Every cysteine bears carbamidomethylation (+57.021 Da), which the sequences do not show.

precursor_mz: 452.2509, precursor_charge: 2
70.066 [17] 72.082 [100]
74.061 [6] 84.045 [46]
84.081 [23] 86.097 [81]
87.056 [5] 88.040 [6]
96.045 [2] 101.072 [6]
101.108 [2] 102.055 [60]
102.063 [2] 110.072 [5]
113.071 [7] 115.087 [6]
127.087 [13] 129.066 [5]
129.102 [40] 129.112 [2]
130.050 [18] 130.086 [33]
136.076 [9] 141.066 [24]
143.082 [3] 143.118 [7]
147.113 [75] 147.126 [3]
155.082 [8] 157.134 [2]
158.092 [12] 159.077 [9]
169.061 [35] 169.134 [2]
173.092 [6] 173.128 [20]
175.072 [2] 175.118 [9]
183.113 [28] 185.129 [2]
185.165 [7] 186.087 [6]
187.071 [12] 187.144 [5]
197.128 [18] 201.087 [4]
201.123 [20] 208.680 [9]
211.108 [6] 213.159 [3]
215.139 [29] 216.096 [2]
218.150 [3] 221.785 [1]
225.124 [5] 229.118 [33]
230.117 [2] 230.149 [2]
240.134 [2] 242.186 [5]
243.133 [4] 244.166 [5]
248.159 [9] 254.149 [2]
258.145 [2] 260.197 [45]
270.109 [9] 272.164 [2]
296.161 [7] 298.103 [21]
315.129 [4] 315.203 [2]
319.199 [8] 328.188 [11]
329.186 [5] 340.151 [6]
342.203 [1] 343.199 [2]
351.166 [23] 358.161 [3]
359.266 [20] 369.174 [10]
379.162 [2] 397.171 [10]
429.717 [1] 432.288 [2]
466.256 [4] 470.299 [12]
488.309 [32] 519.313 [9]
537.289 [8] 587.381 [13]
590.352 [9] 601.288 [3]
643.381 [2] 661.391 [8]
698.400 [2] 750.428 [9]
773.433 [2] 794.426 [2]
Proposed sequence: ELAASLATK (confidence 90%); or EGEVEVLK with an M+1 precursor (confidence 5%)
The fragments do not clearly separate these candidates.
Mods: none
Formula: C39H70N10O14
Calculated mass: 902.5073 Da
Intensity explained: 37%
Cleavages seen: 7 of 8
Source protein: Dehydrogenase/reductase SDR family member 7B (DHRS7B, A0ABI7Y798)
Residues: 166-174
Stretches of unproven order: E1-L2
Fragment annotation (first sequence): T immonium (74.061), E-18 immonium (84.045), K-17 immonium (84.081), L/I immonium (86.097), K immonium (101.108), a1 (102.055), y1-18 (129.102), y1-17 (130.086), y1 (147.113), a2 (215.139), b2-18 (225.124), y2-18 (230.149), b2 (243.133), y2 (248.159), b3-18 (296.161), y3 (319.199), internal-LAAS (343.199), y4 (432.288), y5 (519.313), y6 (590.352), y7-18 (643.381), y7 (661.391)

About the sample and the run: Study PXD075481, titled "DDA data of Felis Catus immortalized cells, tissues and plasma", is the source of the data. The sample was obtained from Felis catus. Resource study building a PeptideAtlas of the domestic cat proteome from immortalized feline cell lines, several tissues and serum using DDA proteomics. Tissues come from a single healthy cat, acquired as technical replicate runs; the aim is identification coverage, not comparison between groups. Sample details: material: brain tissue; health: healthy. Protease used: trypsin. Run on Q Exactive HF, fragmented with HCD.